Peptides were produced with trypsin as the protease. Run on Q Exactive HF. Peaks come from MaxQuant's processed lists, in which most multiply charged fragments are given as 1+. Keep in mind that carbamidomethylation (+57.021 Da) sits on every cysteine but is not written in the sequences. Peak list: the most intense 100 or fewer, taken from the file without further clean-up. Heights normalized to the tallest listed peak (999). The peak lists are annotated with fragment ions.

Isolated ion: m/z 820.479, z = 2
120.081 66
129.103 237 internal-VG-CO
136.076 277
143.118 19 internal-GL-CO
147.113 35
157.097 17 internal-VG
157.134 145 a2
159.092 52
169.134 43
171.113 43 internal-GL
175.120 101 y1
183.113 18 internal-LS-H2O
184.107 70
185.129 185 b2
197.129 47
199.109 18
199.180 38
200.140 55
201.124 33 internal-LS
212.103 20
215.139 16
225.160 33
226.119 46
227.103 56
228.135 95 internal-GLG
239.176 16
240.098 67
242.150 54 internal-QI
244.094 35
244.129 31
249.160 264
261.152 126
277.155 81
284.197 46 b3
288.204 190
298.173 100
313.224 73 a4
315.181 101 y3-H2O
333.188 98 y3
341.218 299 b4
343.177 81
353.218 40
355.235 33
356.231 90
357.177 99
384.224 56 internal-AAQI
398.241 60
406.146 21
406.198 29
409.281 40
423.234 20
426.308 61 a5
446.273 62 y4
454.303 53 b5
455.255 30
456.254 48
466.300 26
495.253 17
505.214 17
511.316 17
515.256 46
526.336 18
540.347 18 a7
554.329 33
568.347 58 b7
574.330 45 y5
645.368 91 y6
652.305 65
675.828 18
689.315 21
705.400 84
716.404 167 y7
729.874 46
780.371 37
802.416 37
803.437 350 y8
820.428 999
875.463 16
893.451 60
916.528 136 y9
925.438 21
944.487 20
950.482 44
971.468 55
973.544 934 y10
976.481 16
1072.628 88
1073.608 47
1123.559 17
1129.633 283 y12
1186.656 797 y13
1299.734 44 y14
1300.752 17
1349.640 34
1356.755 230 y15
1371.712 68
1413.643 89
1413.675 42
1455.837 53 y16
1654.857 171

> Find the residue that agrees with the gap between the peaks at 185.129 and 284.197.
Measured gap 99.068 versus residue mass 99.068: a match to valine (V).

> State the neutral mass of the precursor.
1638.943 Da, found by subtracting 1.00728 from the m/z and multiplying the difference by 2.

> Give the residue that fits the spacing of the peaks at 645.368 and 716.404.
Between the peaks lies a gap of 71.036, matching alanine (A), for which the residue mass is 71.037.

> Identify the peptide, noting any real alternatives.
AIVGLGGVGLSAAQIASR (high, 99%)

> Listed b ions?
b2, b3, b4, b5 and b7.

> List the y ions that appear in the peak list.
y1, y3, y4, y5, y6, y7, y8, y9, y10, y12, y13, y14, y15 and y16.